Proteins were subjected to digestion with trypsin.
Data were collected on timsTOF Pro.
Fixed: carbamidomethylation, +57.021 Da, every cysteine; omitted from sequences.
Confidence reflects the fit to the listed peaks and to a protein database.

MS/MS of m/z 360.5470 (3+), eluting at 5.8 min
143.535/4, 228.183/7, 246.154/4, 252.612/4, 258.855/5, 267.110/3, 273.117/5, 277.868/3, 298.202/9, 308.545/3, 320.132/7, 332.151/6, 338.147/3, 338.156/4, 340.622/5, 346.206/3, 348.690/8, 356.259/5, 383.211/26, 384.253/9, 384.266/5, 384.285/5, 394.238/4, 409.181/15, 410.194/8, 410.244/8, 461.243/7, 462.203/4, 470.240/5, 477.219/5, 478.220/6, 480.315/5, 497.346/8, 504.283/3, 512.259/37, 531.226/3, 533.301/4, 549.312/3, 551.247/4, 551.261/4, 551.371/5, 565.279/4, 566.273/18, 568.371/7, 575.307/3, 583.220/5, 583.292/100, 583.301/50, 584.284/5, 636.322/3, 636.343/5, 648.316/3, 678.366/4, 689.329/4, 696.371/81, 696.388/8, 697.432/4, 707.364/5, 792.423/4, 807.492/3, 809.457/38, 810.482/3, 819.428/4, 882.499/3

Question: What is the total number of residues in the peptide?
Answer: Length: 10 residues.

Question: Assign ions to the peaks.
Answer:
y2	246.15
y6++	348.69
y3	383.21
b4	384.27
int(AEHA)	409.18
b5-NH3	480.32
b5	497.35
y4	512.26
y5-H2O	565.28
y5-NH3	566.27
b6	568.37
y5	583.29
y6-H2O	678.37
y6	696.37
b7	697.43
y7-NH3	792.42
y7	809.46

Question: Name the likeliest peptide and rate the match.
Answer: {"KAALIAEHAR": "99%"}

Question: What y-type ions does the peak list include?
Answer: y2, y3, y4, y5, y6 and y7.

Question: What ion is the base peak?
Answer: The annotation at m/z 583.292 is y5, which stands for the last 5 residues (AEHAR), charge 1+.

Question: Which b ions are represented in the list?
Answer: b4, b5, b6 and b7.

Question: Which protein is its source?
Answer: Small ribosomal subunit protein uS15 (rpsO, Q9AC31), residues 8 to 17.